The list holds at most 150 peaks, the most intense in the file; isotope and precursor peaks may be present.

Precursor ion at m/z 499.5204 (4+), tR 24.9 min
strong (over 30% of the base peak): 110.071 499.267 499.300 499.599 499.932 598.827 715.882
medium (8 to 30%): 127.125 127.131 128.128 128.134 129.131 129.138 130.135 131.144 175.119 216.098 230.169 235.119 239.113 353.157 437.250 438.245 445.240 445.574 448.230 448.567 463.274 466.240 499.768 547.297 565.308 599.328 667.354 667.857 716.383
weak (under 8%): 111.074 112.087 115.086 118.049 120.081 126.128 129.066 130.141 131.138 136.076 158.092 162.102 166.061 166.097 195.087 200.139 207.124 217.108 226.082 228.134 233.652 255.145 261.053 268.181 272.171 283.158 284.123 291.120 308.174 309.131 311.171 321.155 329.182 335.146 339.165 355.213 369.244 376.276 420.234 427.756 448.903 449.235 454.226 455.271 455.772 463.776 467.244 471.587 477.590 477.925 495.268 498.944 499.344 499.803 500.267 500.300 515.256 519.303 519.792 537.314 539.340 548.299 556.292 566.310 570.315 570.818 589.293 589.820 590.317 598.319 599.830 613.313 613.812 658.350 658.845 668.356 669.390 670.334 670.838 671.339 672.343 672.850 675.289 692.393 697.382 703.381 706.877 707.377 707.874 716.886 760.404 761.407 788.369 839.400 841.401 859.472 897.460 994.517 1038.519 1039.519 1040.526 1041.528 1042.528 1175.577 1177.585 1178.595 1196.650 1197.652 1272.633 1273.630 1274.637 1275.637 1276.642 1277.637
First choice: HTNLVPHGTEK(+229.16)DVYR
Reliability: almost certain, 99%
Calculated mass: 1994.0537 Da
Share of listed intensity explained: 63%
Cleavages seen: 11 of 14
Protein match: Murinoglobulin-1 (Mug1, P28665)
Taxon: Mus musculus
Measured neutral mass: 1994.052 Da
Order taken from the database: H1-T2, K11-D12, V13-Y14
Peak annotations:
175.12 y1
437.25 y3
455.27 y5++
519.79 y6++
570.32 y7++
1196.65 y8
598.83 y8++
667.35 y9++
445.24 y9+++
715.88 y10++
477.59 y10+++
239.11 b2
353.16 b3
466.24 b4
565.31 b5
283.16 b5++
158.09 y1-NH3
321.16 y2-NH3
589.82 y8-H2O++
590.32 y8-NH3++
658.35 y9-H2O++
706.88 y10-H2O++
335.15 b3-H2O
448.23 b4-H2O
547.30 b5-H2O
438.25 a4
537.31 a5
495.27 precursor-NH3++++
195.09 int(HG)
200.14 int(NL-CO)
207.12 int(PH-CO)
216.10 int(TN)
228.13 int(NL)
235.12 int(PH)
311.17 int(TNL-H2O)
329.18 int(TNL)
703.38 int(TEK(+229.16)D)
110.07 Imm-H
112.09 Imm-R-NH3
136.08 Imm-Y
230.17 intact tag
126.13 tag reporter
127.13 tag reporter
127.13 tag reporter
128.13 tag reporter
128.13 tag reporter
129.13 tag reporter
129.14 tag reporter
130.14 tag reporter
130.14 tag reporter
131.14 tag reporter
131.14 tag reporter
111.07 Imm-H M+1
445.57 y9+++ M+1
449.24 b4-H2O M+1
455.77 y5++ M+1
467.24 b4 M+1
477.93 y10+++ M+1
548.30 b5-H2O M+1
566.31 b5 M+1
570.82 y7++ M+1
599.33 y8++ M+1
599.83 y8++ M+2
667.86 y9++ M+1
668.36 y9++ M+2
707.38 y10-H2O++ M+1
707.87 y10-H2O++ M+2
716.38 y10++ M+1
716.89 y10++ M+2
1197.65 y8 M+1

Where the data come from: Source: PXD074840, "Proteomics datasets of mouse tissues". Sample from Mus musculus. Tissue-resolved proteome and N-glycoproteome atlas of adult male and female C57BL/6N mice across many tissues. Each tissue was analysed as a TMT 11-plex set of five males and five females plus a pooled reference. Recorded for this sample: strain: C57BL/6N; sex: male and female mixed in TMT set. For digestion, trypsin was used. Instrument = Orbitrap Exploris 240; fragmentation = HCD.